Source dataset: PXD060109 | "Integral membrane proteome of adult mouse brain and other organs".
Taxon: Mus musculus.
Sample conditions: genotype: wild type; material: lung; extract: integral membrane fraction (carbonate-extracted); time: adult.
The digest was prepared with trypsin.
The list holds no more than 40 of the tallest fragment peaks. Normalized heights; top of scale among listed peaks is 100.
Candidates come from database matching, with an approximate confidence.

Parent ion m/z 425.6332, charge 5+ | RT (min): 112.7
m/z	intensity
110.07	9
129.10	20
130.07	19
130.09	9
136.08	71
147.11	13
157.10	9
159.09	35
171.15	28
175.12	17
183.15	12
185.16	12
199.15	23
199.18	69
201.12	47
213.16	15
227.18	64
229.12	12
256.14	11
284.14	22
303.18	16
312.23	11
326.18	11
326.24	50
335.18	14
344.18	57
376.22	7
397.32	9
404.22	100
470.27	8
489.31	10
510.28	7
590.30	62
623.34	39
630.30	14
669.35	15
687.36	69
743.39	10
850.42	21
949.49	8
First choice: SPLDEKEKLVELLC(+57.02)HSVK
Confidence: possible, 60%
Neutral mass: 2123.130 Da
Matched peaks:
110.07	9	immonium H
129.10	20	y1-H2O+
130.07	19	none
130.09	9	y1-NH3+
136.08	71	none
147.11	13	y1+
157.10	9	a2+
159.09	35	none
171.15	28	none
175.12	17	none
183.15	12	none
185.16	12	none
199.15	23	none
199.18	69	none
201.12	47	none
213.16	15	none
227.18	64	none
229.12	12	none
256.14	11	none
284.14	22	none
303.18	16	none
312.23	11	none
326.18	11	none
326.24	50	none
335.18	14	none
344.18	57	none
376.22	7	none
397.32	9	none
404.22	100	none
470.27	8	y4+
489.31	10	none
510.28	7	none
590.30	62	none
623.34	39	none
630.30	14	y5+
669.35	15	none
687.36	69	none
743.39	10	y6+
850.42	21	none
949.49	8	none
Another precursor seems to contribute: LLVVYPWTQR, 3+, precursor 425.58. Ions: y1+ 175.12, b2+ 227.18, y2+ 303.18, b3+ 326.24, y3+ 404.22, y4+ 590.30, y5+ 687.36, y6+ 850.42, y7+ 949.49